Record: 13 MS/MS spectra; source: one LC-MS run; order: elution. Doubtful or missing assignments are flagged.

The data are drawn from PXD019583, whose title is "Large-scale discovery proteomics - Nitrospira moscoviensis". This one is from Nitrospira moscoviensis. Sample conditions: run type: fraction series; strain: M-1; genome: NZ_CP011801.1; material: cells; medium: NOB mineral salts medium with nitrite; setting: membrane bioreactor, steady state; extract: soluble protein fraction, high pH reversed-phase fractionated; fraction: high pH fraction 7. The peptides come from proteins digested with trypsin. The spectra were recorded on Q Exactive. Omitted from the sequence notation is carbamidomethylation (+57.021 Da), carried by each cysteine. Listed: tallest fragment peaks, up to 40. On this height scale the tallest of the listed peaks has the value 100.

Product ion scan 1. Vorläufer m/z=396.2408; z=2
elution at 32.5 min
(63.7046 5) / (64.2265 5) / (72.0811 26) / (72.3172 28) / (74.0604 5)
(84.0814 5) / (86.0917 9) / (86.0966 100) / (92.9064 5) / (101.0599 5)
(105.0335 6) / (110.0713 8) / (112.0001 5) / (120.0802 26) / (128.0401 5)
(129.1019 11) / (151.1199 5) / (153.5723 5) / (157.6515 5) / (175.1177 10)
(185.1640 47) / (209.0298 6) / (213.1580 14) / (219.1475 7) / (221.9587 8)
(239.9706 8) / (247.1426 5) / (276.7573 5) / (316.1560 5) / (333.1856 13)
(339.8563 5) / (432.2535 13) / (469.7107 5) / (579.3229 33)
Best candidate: IVFVGTR 0.90
Formula: C37H62N10O9
Calculated monoisotopic mass: 790.4701 Da
Precursor mass error: -3.9 ppm
Bond coverage: 4 of 6
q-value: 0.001
Species: Nitrospira moscoviensis
Peak labels: {"immonium V": 72.0811, "immonium T": 74.0604, "immonium L/I": 86.0966, "immonium F": 120.0802, "y1+": 175.1177, "a2+": 185.1640, "b2+": 213.1580, "internal-VF-CO": 219.1475, "internal-VF": 247.1426, "y3-NH3+": 316.1560, "y3+": 333.1856, "y4+": 432.2535, "y5+": 579.3229}

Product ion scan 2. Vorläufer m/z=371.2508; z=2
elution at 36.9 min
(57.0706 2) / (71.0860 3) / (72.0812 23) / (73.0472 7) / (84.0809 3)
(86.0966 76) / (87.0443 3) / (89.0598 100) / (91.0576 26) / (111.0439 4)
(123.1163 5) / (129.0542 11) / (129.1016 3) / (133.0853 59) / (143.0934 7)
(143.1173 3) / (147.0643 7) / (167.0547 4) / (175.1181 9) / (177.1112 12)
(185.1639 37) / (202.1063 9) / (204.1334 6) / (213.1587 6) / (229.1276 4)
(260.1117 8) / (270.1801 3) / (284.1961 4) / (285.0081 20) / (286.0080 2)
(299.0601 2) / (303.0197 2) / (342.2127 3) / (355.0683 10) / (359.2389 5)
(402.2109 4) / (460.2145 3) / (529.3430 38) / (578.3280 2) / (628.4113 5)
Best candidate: LVGILAR 0.98
Formula: C34H64N10O8
Calculated monoisotopic mass: 740.4909 Da
Precursor mass error: -5.1 ppm
Bond coverage: 5 of 6
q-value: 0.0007
Species: Nitrospira moscoviensis
Peak labels: {"immonium V": 72.0812, "immonium L/I": 86.0966, "y1+": 175.1181, "a2+": 185.1639, "b2+": 213.1587, "y2-NH3+": 229.1276, "b3+": 270.1801, "internal-GIL": 284.1961, "y3-NH3+": 342.2127, "y3+": 359.2389, "y5+": 529.3430, "y6+": 628.4113}

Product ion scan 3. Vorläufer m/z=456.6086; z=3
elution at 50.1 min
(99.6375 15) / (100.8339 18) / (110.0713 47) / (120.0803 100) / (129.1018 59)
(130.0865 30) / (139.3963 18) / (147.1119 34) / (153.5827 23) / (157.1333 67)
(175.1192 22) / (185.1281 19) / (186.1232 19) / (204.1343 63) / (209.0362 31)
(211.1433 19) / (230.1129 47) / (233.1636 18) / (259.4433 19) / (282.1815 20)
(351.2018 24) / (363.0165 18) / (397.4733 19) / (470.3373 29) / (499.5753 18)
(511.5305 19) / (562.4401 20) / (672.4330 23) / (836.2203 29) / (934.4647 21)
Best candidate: LAIRPGQPLAFGK 0.90
Formula: C64H106N18O15
Calculated monoisotopic mass: 1366.8085 Da
Precursor mass error: -3.3 ppm
Bond coverage: 4 of 12
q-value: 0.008
Species: Nitrospira moscoviensis
Peak labels: {"immonium F": 120.0803, "y1-H2O+": 129.1018, "y1-NH3+": 130.0865, "y1+": 147.1119, "a2+": 157.1333, "b2+": 185.1281, "y2-H2O+": 186.1232, "y2+": 204.1343, "internal-PLA": 282.1815, "y3+": 351.2018}

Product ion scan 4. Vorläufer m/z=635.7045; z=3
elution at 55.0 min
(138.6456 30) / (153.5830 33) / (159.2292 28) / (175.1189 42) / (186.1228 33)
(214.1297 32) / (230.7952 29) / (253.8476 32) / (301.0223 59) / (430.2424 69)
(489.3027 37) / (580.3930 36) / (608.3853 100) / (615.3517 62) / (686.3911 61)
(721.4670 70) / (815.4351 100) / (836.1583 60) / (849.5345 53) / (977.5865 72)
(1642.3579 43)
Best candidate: GRPIALLQQIEAGKPGTR 0.99
Formula: C83H145N27O24
Calculated monoisotopic mass: 1904.0956 Da
Precursor mass error: -2.0 ppm
Bond coverage: 10 of 17
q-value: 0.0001
Species: Nitrospira moscoviensis
Peak labels: {"y1+": 175.1189, "internal-GK": 186.1228, "b2+": 214.1297, "y4+": 430.2424, "b9++": 489.3027, "a6+": 580.3930, "b6+": 608.3853, "y6+": 615.3517, "y7+": 686.3911, "b7+": 721.4670, "y8+": 815.4351, "b8+": 849.5345, "b9+": 977.5865}

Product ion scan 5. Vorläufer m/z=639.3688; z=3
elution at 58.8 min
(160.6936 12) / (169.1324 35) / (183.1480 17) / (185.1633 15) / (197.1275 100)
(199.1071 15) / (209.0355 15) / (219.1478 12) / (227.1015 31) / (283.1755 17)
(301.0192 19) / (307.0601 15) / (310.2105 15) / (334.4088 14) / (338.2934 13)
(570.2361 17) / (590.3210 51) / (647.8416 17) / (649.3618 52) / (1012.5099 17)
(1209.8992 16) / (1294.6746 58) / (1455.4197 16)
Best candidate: ALKPVIPGKESFPYTLR 0.60
Peak labels: {"b4-NH3++": 197.1275, "internal-PGK": 283.1755, "internal-PVI": 310.2105, "y10-H2O++": 590.3210, "y11++": 647.8416, "y5+": 649.3618, "y8+": 1012.5099, "y11+": 1294.6746}

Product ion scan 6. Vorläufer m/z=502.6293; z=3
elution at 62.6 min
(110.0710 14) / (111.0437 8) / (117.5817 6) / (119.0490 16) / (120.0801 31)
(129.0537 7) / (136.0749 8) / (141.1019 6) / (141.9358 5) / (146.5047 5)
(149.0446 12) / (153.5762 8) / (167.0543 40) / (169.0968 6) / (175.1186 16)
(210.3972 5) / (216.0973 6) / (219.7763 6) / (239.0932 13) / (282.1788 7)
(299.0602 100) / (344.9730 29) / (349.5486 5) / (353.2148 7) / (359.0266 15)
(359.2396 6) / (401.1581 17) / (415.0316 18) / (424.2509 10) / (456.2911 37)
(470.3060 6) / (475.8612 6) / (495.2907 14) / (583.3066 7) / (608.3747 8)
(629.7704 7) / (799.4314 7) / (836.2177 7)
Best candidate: IPALAAAVTNQPAIR 0.90
Formula: C67H116N20O19
Calculated monoisotopic mass: 1504.8726 Da
Precursor mass error: -4.3 ppm
Bond coverage: 6 of 14
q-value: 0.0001
Species: Nitrospira moscoviensis
Peak labels: {"y1+": 175.1186, "b3+": 282.1788, "y3+": 359.2396, "y4+": 456.2911, "b7+": 608.3747, "y7+": 799.4314}

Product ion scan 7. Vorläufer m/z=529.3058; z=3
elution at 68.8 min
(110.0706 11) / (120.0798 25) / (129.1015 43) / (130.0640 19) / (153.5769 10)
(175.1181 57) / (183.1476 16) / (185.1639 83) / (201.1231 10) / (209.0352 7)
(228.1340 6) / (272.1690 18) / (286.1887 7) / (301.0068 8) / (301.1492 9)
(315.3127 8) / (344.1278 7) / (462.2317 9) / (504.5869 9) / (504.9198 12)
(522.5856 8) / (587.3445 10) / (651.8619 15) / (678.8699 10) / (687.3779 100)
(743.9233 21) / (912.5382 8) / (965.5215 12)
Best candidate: VIAEMIRDELLKR 0.90
Formula: C69H124N20O20S
Calculated monoisotopic mass: 1584.9021 Da
Precursor mass error: -4.1 ppm
Bond coverage: 5 of 12
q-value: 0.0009
Species: Nitrospira moscoviensis
Peak labels: {"y1+": 175.1181, "a2+": 185.1639, "y2-NH3+": 286.1887, "y9++": 587.3445, "y10++": 651.8619, "y11-NH3++": 678.8699, "y11++": 687.3779, "y12++": 743.9233}

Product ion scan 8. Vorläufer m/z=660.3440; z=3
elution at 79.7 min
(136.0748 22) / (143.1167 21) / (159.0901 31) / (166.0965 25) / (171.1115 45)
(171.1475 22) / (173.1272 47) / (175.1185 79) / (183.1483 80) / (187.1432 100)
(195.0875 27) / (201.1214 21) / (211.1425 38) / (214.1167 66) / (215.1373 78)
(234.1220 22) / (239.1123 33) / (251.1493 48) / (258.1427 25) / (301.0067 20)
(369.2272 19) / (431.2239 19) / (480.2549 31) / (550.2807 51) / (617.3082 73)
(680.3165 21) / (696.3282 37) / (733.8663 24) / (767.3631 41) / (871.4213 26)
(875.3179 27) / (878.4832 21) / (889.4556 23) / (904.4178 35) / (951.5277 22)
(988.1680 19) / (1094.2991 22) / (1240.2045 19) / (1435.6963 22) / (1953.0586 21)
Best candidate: TLTPTTFSLLHATDFASR 0.90
Formula: C89H139N23O28
Calculated monoisotopic mass: 1978.0160 Da
Precursor mass error: -2.9 ppm
Bond coverage: 6 of 17
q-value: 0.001
Species: Nitrospira moscoviensis
Peak labels: {"y1+": 175.1185, "a2+": 187.1432, "b2+": 215.1373, "y4+": 480.2549, "y6+": 696.3282, "y7+": 767.3631, "y8+": 904.4178}

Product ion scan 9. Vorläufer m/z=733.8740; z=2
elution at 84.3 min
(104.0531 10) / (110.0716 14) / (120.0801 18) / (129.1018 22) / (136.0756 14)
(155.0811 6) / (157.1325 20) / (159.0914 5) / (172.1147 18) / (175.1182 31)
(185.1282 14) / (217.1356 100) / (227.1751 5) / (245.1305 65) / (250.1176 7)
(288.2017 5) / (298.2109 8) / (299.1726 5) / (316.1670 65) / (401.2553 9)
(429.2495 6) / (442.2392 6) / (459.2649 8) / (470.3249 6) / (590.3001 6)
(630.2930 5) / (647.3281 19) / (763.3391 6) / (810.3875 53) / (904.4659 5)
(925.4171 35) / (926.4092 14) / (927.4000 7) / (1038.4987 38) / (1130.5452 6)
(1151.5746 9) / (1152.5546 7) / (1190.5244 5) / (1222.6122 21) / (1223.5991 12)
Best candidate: MIAIIDYGMGNLR 0.99
Formula: C64H107N17O18S2
Calculated monoisotopic mass: 1465.7421 Da
Precursor mass error: -5.9 ppm
Bond coverage: 10 of 12
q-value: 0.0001
Species: Nitrospira moscoviensis
Peak labels: {"immonium M": 104.0531, "immonium Y": 136.0756, "internal-IA-CO": 157.1325, "y1+": 175.1182, "internal-IA": 185.1282, "a2+": 217.1356, "internal-II": 227.1751, "b2+": 245.1305, "y2+": 288.2017, "internal-IAI": 298.2109, "b3+": 316.1670, "a4+": 401.2553, "b4+": 429.2495, "y4-NH3+": 442.2392, "y4+": 459.2649, "y5+": 590.3001, "y6-NH3+": 630.2930, "y6+": 647.3281, "y7+": 810.3875, "y8+": 925.4171, "y9+": 1038.4987, "y10+": 1151.5746, "y11+": 1222.6122}

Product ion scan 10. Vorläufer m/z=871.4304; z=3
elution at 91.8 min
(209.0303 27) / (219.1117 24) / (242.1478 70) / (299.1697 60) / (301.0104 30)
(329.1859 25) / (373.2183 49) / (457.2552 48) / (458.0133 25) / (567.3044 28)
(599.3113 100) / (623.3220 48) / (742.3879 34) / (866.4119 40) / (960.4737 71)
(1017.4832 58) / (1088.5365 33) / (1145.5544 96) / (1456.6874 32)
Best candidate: LQGWPGWNTNLTVGAGPTYPEPTR 0.90
Formula: C119H174N32O35
Calculated monoisotopic mass: 2611.2819 Da
Precursor mass error: -4.8 ppm
Bond coverage: 8 of 23
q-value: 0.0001
Species: Nitrospira moscoviensis
Peak labels: {"b2+": 242.1478, "b3+": 299.1697, "y3+": 373.2183, "y5+": 599.3113, "y8+": 960.4737, "y9+": 1017.4832, "y10+": 1088.5365, "y11+": 1145.5544}

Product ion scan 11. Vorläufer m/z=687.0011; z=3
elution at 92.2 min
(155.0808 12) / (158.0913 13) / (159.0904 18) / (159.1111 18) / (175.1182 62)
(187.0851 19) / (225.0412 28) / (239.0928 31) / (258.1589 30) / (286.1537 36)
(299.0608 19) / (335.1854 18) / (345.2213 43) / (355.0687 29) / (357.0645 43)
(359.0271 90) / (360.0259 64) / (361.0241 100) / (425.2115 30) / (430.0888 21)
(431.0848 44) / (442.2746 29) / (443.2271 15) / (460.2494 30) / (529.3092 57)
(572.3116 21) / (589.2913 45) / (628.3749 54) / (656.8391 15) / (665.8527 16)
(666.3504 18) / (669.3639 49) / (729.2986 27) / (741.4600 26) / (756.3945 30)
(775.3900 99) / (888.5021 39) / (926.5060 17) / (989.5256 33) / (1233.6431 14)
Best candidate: VWEGPCPPFTLSVEDAVR 0.99
Formula: C93H139N23O28S
Calculated monoisotopic mass: 2057.9881 Da
Precursor mass error: -3.2 ppm
Bond coverage: 9 of 17
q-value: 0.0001
Species: Nitrospira moscoviensis
Peak labels: {"y1-NH3+": 158.0913, "immonium W": 159.0904, "y1+": 175.1182, "a2+": 258.1589, "b2+": 286.1537, "y3+": 345.2213, "y4-NH3+": 443.2271, "y4+": 460.2494, "y5+": 589.2913, "y12-H2O++": 656.8391, "y12++": 665.8527, "y12++ isotope": 666.3504, "b6+": 729.2986, "y7+": 775.3900, "y9+": 989.5256, "y11+": 1233.6431}
Likely interfering peptide: ATEQGEVGDTALFLVSPLGR, charge 3, m/z 687.36; its peaks: y4+ 442.2746, y5+ 529.3092, y6+ 628.3749, y7+ 741.4600

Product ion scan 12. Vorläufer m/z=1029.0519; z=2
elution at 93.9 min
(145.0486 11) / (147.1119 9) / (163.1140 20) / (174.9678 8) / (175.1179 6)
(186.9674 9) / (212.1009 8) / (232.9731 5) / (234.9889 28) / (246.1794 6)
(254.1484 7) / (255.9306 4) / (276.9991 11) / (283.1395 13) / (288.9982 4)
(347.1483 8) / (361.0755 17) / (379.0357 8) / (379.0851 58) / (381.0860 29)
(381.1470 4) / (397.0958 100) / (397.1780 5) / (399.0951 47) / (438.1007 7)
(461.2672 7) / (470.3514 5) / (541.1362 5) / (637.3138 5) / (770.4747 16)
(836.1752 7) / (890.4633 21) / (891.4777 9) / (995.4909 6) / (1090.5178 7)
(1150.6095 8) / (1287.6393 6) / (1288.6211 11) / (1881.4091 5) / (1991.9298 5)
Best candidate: LSAFFDILHQDPVLSQVK 0.90
Formula: C96H149N23O27
Calculated monoisotopic mass: 2056.0993 Da
Precursor mass error: -4.9 ppm
Bond coverage: 5 of 17
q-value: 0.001
Species: Nitrospira moscoviensis
Peak labels: {"y1+": 147.1119, "y2+": 246.1794, "b3-H2O+": 254.1484, "y4+": 461.2672, "y7+": 770.4747, "y10+": 1150.6095, "b11+": 1287.6393}

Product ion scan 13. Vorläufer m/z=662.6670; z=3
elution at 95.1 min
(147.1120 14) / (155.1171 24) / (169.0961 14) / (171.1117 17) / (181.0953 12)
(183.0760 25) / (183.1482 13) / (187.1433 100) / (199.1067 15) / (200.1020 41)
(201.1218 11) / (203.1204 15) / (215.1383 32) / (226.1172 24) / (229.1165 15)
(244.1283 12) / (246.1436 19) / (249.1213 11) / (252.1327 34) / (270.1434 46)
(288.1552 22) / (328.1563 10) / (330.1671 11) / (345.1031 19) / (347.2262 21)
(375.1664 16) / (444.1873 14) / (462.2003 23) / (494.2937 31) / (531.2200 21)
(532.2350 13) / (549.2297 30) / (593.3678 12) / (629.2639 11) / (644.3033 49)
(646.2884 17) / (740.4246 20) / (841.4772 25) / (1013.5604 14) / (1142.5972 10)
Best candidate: AQQGFNPTETATFVFSLK 0.99
Formula: C91H136N22O28
Calculated monoisotopic mass: 1984.9894 Da
Precursor mass error: -5.2 ppm
Bond coverage: 11 of 17
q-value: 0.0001
Species: Nitrospira moscoviensis
Peak labels: {"y1+": 147.1120, "b2-NH3+": 183.0760, "b2+": 200.1020, "b3+": 328.1563, "y3+": 347.2262, "y4+": 494.2937, "y5+": 593.3678, "b6-NH3+": 629.2639, "b6+": 646.2884, "y6+": 740.4246, "y7+": 841.4772, "y9+": 1013.5604, "y10+": 1142.5972}